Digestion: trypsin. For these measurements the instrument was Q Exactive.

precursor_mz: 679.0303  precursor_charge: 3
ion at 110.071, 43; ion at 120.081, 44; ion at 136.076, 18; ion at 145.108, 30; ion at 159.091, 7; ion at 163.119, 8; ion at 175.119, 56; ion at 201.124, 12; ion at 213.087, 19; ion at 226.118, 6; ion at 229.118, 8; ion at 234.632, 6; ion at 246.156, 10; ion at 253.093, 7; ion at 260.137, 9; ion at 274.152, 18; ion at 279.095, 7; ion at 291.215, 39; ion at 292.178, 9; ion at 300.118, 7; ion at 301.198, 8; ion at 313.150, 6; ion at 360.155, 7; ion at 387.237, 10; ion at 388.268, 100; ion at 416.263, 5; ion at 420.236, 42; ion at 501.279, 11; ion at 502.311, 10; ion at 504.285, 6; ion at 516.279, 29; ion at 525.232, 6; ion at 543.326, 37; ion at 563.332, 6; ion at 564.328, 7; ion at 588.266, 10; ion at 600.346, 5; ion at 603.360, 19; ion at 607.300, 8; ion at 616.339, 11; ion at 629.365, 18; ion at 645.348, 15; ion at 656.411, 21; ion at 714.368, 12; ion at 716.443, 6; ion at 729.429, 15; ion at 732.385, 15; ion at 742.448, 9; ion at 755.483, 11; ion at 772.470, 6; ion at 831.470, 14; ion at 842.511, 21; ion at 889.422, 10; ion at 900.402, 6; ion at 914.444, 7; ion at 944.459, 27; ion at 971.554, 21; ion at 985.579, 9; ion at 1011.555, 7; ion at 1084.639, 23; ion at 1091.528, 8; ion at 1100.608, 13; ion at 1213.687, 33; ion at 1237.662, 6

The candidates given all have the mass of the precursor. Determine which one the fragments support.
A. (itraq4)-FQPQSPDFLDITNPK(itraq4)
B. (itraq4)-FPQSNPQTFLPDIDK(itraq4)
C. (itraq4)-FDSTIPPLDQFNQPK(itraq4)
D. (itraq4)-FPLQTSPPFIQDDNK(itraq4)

Option A. Number of matched b and y ions: 12 for A, 2 for B, 3 for C and 3 for D.

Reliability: 99%
Matched peaks:
* 291.215 = y1
* 388.268 = y2
* 502.311 = y3
* 603.360 = y4
* 716.443 = y5
* 831.470 = y6
* 292.178 = b1
* 420.236 = b2
* 645.348 = b4
* 732.385 = b5
* 944.459 = b7
* 1091.528 = b8
* 714.368 = b5-H2O
* 300.118 = internal SPD
* 313.150 = internal PQS
* 360.155 = internal PDF
* 525.232 = internal PQSPD
* 588.266 = internal PDFLD
* 120.081 = immonium F
* 145.108 = whole tag